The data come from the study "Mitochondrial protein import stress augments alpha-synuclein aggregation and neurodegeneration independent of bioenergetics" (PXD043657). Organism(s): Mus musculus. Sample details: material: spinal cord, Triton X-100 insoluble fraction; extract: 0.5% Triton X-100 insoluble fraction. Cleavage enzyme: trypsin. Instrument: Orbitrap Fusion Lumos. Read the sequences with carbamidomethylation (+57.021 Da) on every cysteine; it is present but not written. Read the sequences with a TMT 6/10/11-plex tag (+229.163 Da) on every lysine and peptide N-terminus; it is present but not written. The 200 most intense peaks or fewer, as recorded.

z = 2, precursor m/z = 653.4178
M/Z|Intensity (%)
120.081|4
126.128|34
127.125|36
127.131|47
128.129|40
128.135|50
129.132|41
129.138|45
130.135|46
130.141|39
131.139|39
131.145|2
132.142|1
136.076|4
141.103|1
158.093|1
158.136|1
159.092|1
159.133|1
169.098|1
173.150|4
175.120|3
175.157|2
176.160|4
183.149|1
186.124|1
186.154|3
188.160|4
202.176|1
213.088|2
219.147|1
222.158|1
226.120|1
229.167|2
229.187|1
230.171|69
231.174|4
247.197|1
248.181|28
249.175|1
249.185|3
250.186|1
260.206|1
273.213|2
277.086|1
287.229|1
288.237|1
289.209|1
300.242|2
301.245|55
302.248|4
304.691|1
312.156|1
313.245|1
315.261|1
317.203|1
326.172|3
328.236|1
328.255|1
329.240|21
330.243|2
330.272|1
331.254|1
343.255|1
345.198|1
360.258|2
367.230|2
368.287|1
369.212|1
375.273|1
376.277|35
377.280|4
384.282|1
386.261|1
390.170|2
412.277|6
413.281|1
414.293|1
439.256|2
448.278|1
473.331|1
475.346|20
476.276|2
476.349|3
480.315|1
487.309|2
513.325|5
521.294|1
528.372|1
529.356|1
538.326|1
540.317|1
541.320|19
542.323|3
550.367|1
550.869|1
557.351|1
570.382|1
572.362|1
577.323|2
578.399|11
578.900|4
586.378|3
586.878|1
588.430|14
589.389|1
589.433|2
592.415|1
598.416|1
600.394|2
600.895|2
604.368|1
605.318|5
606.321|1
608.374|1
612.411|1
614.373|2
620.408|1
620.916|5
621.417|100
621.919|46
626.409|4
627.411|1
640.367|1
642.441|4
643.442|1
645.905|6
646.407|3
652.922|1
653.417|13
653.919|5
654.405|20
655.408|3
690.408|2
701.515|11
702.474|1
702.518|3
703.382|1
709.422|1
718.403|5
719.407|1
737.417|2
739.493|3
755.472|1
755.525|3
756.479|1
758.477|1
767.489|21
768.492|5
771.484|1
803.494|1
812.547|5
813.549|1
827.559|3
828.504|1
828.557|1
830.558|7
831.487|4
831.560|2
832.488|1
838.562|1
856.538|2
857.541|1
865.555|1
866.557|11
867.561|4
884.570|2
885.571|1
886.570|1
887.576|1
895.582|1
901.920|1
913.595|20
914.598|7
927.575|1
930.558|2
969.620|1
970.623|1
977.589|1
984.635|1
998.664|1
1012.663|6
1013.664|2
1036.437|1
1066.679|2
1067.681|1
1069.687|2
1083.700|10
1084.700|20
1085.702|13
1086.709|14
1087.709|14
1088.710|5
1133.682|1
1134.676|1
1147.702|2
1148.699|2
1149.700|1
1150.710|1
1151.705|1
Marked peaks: reporter = 126.13, reporter = 127.13, reporter = 127.13, reporter = 128.13, reporter = 128.14, reporter = 129.13, reporter = 129.14, reporter = 130.14, reporter = 130.14, reporter = 131.14, reporter = 131.15, reporter iso1 = 132.14, intact tag = 230.17, intact tag iso1 = 231.17, a1 = 301.25, a1 iso1 = 302.25, b1 = 329.24, b1 iso1 = 330.24, y1 = 376.28, y1 iso1 = 377.28, M(+15.99)EL internal = 390.17, b2-CH4SO = 412.28, b2-CH4SO iso1 = 413.28, a2 = 448.28, y2 = 475.35, b2 = 476.28, y2 iso1 = 476.35, b3-CH4SO = 541.32, b3-CH4SO iso1 = 542.32, a3 = 577.32, y3 = 588.43, y3 iso1 = 589.43, b3 = 605.32, b3 iso1 = 606.32, parent-CH4SO 2+ = 621.42, parent-CH4SO 2+ iso1 = 621.92, parent 2+ = 653.42, parent 2+ iso1 = 653.92, b4-CH4SO = 654.41, b4-CH4SO iso1 = 655.41, a4 = 690.41, y4 = 701.52, y4 iso1 = 702.52, b4 = 718.40, b4 iso1 = 719.41, b5-CH4SO = 767.49, b5-CH4SO iso1 = 768.49, a5 = 803.49, y5-H2O = 812.55, y5-H2O iso1 = 813.55, y5 = 830.56, b5 = 831.49, y5 iso1 = 831.56, b5 iso1 = 832.49, b6-CH4SO = 866.56, b6-CH4SO iso1 = 867.56, y6-CH4SO = 913.60, y6-CH4SO iso1 = 914.60, b6 = 930.56, y6 = 977.59
Sequence: VM(+15.99)ELLVK
Chance of being right: 99%
Modifications: oxidation on M2
Explained intensity: 76%
Bond coverage: 6 of 6
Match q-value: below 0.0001
Protein match: Ankyrin-2 (Ank2, Q8C8R3)
Residues: 413-419
Taxon: Mus musculus
Neutral mass: 1304.821 Da
Further peaks fit a co-eluting peptide: HLQEYQDLLNVK, 3+, precursor 653.38. Ions: b2 = 480.32, y3 = 589.39, b3 = 608.37, y4 = 702.47, b4 = 737.42